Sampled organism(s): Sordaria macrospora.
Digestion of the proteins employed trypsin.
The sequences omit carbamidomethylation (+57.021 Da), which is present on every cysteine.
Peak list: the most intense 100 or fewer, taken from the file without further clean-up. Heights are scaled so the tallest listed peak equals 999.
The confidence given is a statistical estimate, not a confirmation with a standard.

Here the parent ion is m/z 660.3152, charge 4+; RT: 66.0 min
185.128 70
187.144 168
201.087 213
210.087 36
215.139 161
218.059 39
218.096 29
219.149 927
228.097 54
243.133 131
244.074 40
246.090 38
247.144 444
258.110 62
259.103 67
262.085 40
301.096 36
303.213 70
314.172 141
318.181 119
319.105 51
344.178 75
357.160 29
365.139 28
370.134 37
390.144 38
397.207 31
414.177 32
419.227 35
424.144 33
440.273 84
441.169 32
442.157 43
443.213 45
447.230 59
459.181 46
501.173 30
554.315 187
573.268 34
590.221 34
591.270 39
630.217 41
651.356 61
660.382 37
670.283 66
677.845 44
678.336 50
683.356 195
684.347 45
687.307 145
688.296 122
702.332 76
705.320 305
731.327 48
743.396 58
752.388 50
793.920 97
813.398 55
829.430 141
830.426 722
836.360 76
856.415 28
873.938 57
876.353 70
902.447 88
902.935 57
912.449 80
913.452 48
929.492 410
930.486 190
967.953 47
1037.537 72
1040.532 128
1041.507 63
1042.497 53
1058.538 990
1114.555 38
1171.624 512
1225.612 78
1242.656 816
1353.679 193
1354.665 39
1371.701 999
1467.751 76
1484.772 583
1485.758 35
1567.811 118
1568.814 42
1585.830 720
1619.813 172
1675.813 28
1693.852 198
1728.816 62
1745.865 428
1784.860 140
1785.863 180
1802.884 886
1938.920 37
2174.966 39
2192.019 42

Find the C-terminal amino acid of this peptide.
Lysine (K)

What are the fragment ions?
[(303.213, "y2"), (440.273, "y3"), (554.315, "y4"), (683.356, "y5"), (830.426, "y6"), (929.492, "y7"), (1058.538, "y8"), (1171.624, "y9"), (1242.656, "y10"), (1371.701, "y11"), (1484.772, "y12"), (1585.830, "y13"), (1745.865, "y14"), (1802.884, "y15"), (2192.019, "y19"), (247.144, "b2"), (318.181, "b3"), (591.270, "b6"), (705.320, "b7"), (836.360, "b8"), (813.398, "y6-NH3"), (1040.532, "y8-H2O"), (1041.507, "y8-NH3"), (1353.679, "y11-H2O"), (1354.665, "y11-NH3"), (677.845, "y11-NH3^2"), (1467.751, "y12-NH3"), (1567.811, "y13-H2O"), (1784.860, "y15-H2O"), (1785.863, "y15-NH3"), (573.268, "b6-H2O"), (687.307, "b7-H2O"), (688.296, "b7-NH3"), (876.353, "b9-NH3"), (219.149, "a2"), (185.128, "AI internal"), (187.144, "TL-CO internal"), (201.087, "AE internal"), (215.139, "TL internal"), (218.059, "GC internal"), (218.096, "NM-CO internal"), (243.133, "LE internal"), (244.074, "CT-H2O internal"), (246.090, "NM internal"), (258.110, "AEG internal"), (259.103, "GSN internal"), (262.085, "CT internal"), (301.096, "GCT-H2O internal"), (314.172, "LEA internal"), (319.105, "GCT internal"), (390.144, "GSNM internal"), (443.213, "EAIE internal"), (1568.814, "y13-H2O isotope")]

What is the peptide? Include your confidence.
{"FVAEGSNMGCTLEAIEVFENHRK": "99%"}

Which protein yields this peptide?
Glutamate dehydrogenase (SMACR_07546, A0A8S9A0U9), residues 332 to 354.